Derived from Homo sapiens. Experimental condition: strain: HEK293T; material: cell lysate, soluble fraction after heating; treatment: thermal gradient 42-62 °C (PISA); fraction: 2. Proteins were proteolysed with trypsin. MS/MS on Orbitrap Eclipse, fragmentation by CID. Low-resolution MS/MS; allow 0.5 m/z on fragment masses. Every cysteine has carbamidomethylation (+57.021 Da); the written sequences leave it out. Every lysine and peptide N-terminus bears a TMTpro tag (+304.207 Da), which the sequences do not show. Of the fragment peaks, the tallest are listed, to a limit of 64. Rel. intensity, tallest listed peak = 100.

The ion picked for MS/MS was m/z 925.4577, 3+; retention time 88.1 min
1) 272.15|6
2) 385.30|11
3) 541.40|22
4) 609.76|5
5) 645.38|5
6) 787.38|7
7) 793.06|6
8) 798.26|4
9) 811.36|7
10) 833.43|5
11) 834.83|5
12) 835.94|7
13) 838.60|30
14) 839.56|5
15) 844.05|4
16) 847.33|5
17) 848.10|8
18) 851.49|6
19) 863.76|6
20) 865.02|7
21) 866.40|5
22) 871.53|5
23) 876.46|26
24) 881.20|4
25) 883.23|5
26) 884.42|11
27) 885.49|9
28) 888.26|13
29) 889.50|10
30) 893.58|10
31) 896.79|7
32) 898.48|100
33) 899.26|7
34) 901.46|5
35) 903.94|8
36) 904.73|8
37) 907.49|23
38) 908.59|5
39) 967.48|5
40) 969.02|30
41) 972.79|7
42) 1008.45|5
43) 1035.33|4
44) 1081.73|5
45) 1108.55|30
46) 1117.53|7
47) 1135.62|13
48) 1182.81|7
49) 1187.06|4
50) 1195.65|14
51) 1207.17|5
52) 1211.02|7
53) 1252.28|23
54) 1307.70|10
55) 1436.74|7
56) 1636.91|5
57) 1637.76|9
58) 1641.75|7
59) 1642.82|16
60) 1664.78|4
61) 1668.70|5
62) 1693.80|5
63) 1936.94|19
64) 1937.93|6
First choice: TYSMGGAYTAEQENEPTVGVIPR
ID confidence: 0.99
Alternatives: none found
Formula: C114[13C]7H189N29[15N]2O41S
Theoretical neutral mass: 2773.3553 Da
Precursor mass error: -1.5 ppm
Intensity explained: 39%
Neutral mass: 2773.351 Da
Residues whose order the peaks leave open: T1-M4, A7-Y8, T9-A10, Q12-E13, P16-V20, P22-R23
Fragment assignments:
| m/z | ion |
|---|---|
| 272.15 | y2 |
| 385.30 | y3 |
| 541.40 | y5 or a2 |
| 787.38 | b4 |
| 838.60 | y8 |
| 839.56 | y8 isotope |
| 901.46 | b6 |
| 904.73 | b14 2+ |
| 967.48 | y9 |
| 969.02 | b15 2+ |
| 1008.45 | b16-H2O 2+ |
| 1081.73 | y10 |
| 1108.55 | b18-H2O 2+ |
| 1135.62 | b8 |
| 1195.65 | b20 2+ |
| 1252.28 | b21 2+ |
| 1307.70 | b10 |
| 1436.74 | b11 |
| 1693.80 | b13 |
| 1936.94 | b15 |
| 1937.93 | b15 isotope |